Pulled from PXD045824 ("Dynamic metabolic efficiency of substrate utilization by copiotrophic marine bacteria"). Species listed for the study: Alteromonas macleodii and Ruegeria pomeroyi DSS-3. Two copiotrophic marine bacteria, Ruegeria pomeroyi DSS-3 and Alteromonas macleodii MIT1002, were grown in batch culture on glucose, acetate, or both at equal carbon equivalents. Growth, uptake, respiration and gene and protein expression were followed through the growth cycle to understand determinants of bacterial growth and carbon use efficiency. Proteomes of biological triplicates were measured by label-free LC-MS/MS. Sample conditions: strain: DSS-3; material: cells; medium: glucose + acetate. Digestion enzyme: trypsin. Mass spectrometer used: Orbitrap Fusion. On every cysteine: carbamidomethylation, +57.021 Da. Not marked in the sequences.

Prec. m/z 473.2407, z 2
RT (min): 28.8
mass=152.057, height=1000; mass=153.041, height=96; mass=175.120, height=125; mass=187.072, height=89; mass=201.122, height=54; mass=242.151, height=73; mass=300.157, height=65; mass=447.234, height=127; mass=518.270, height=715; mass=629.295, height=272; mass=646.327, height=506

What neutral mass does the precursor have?
In daltons, 944.467, from (m/z − 1.00728) × 2.

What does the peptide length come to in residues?
The peptide is 9 residues long.

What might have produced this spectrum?
ADLQASGQR (prob. 99%)

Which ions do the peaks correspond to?
518.270 [y5]; 646.327 [y6]; 447.234 [y4]; 175.120 [y1]; 187.072 [b2]; 242.151 [internal LQ]; 300.157 [b3]

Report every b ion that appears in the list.
b2 and b3.

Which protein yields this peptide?
DNA-binding protein, putative (SPO1265, Q5LTZ5, Ruegeria pomeroyi), residues 106 to 114.

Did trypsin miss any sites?
Zero.

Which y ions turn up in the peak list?
y1, y4, y5 and y6.